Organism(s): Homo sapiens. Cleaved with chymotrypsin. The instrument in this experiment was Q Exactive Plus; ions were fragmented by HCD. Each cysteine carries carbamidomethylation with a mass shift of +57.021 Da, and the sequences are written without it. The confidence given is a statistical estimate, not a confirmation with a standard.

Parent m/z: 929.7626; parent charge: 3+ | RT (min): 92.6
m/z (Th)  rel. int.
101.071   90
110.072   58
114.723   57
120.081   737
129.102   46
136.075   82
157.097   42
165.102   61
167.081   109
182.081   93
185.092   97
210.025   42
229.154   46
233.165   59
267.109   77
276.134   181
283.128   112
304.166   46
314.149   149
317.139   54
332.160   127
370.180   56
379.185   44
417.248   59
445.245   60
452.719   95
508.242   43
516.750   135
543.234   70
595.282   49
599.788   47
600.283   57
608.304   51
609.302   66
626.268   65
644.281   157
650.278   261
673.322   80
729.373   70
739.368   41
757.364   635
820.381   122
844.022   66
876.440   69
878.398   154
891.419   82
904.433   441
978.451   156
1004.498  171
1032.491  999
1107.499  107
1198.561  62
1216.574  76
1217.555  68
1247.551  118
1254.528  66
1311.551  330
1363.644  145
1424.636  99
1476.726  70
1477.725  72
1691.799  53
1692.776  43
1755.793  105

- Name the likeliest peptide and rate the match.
  RCPETLFQPSFIGM(ox)ESAGIHETTY (prob. 0.99)

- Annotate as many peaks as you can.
  m/z 182.08: y(1)
m/z 283.13: y(2)
m/z 650.28: y(5)
m/z 820.38: y(7)
m/z 891.42: y(8)
m/z 978.45: y(9)
m/z 1107.50: y(10)
m/z 1254.53: y(11)
m/z 1311.55: y(12)
m/z 1424.64: y(13)
m/z 1755.79: y(16)
m/z 878.40: y(16) 2+
m/z 317.14: b(2)
m/z 543.23: b(4)
m/z 644.28: b(5)
m/z 757.36: b(6)
m/z 379.19: b(6) 2+
m/z 904.43: b(7)
m/z 452.72: b(7) 2+
m/z 1032.49: b(8)
m/z 516.75: b(8) 2+
m/z 1216.57: b(10)
m/z 1363.64: b(11)
m/z 1476.73: b(12)
m/z 1247.55: y(12)-CH4SO
m/z 1691.80: y(16)-CH4SO
m/z 626.27: b(5)-H2O
m/z 370.18: b(6)-H2O 2+
m/z 508.24: b(8)-NH3 2+
m/z 1198.56: b(10)-H2O
m/z 599.79: b(10)-H2O 2+
m/z 600.28: b(10)-NH3 2+
m/z 673.32: b(11)-H2O 2+
m/z 729.37: a(6)
m/z 876.44: a(7)
m/z 1004.50: a(8)
m/z 157.10: int PS-CO
m/z 167.08: int PS-H2O
m/z 185.09: int PS
m/z 267.11: int HE
m/z 276.13: int FQ
m/z 314.15: int PSF-H2O
m/z 332.16: int PSF
m/z 445.25: int PSFI
m/z 101.07: immonium Q
m/z 110.07: immonium H
m/z 120.08: immonium F
m/z 136.08: immonium Y
m/z 1477.73: b(12) M+1

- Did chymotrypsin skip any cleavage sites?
  Total missed: 3 (after L6, F7 and F11).

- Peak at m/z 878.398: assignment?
  mz=878.398; ion=y(16) 2+; description=the last 16 residues (PSFIGMESAGIHETTY), charge 2+

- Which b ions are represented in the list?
  b2, b4, b5, b6, b7, b8, b10, b11 and b12.

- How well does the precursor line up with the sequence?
  Expected m/z 929.7633; deviation -0.7 ppm.